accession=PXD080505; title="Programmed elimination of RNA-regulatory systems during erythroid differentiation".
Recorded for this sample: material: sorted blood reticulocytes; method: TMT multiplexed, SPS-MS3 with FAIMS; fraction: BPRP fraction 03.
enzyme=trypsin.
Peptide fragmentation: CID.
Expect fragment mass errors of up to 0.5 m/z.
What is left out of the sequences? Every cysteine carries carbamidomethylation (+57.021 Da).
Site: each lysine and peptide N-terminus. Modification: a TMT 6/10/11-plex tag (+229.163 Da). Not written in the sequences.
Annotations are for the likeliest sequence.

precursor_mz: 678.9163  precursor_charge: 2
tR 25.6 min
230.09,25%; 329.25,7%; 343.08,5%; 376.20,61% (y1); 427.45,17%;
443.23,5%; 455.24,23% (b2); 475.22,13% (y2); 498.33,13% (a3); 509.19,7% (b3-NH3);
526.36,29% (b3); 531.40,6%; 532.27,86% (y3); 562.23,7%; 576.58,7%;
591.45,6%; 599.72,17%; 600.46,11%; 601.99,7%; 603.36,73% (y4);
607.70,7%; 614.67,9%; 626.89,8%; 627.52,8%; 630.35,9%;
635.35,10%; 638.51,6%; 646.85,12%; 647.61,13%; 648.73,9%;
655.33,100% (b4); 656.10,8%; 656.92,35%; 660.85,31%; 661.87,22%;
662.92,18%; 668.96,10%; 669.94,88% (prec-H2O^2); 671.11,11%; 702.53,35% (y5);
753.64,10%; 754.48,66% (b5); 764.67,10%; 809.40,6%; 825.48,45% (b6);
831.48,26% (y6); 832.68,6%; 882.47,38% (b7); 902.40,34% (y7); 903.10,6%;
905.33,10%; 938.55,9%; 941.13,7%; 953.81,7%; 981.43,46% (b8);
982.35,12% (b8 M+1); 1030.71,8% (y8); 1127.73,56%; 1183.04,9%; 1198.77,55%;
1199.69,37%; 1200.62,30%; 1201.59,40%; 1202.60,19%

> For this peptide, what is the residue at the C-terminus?
K = lysine.

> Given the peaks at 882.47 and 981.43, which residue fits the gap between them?
A residue mass of 99.07, that of valine (V), matches the observed gap of 98.96.

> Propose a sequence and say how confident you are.
  PQAEVAGVK	confident, 99%

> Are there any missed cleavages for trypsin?
Missed sites: 0.

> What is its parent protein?
MICAL-like protein 2 (Micall2, Q3TN34, Mus musculus), residues 671 to 679.

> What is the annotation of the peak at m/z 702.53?
m/z 702.53 is assigned as y5, that is, the last 5 residues (VAGVK), charge 1+.

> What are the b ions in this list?
b2, b3, b4, b5, b6, b7 and b8.